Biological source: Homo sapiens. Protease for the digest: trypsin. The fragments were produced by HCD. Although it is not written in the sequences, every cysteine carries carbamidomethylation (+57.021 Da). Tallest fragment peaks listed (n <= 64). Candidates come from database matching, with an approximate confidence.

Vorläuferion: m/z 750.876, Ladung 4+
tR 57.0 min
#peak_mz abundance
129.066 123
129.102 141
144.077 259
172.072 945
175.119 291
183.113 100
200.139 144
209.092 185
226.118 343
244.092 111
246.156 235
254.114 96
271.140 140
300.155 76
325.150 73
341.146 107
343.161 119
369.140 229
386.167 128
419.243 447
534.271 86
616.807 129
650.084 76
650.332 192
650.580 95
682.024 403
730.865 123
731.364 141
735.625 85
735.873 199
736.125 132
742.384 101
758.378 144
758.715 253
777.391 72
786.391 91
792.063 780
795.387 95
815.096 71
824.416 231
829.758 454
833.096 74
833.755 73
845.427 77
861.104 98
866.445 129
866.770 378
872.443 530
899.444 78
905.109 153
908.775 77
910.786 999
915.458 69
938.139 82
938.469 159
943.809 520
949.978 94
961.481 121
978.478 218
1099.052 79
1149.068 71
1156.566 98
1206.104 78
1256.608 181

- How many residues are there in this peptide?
  It has 25 residues.

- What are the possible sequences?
  [Carbamyl]-QVDQLTNDKARVEVERDNLAEDIMR (near certain)

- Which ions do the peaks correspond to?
  144.077	a1
172.072	b1
175.119	y1
200.139	int(KA)
244.092	int(DQ)
254.114	b2-NH3
271.140	b2
343.161	int(VDQ)
369.140	b3-NH3
386.167	b3
419.243	y3
534.271	y4
616.807	y10²⁺
682.024	y17³⁺
730.865	y12²⁺
731.364	y12²⁺ iso1
758.378	y19³⁺
758.715	y19³⁺ iso1
792.063	y20³⁺
795.387	y13²⁺
829.758	y21³⁺
872.443	y22³⁺
910.786	y23³⁺
943.809	y24³⁺
949.978	y16-NH3²⁺
961.481	y8
1156.566	b10

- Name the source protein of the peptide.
  Vimentin (VIM, P08670), residues 160 to 184.

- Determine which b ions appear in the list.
  b1, b2, b3 and b10.

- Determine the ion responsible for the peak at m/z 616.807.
  What appears at m/z 616.807 is y10²⁺, namely the last 10 residues (RDNLAEDIMR), charge 2+.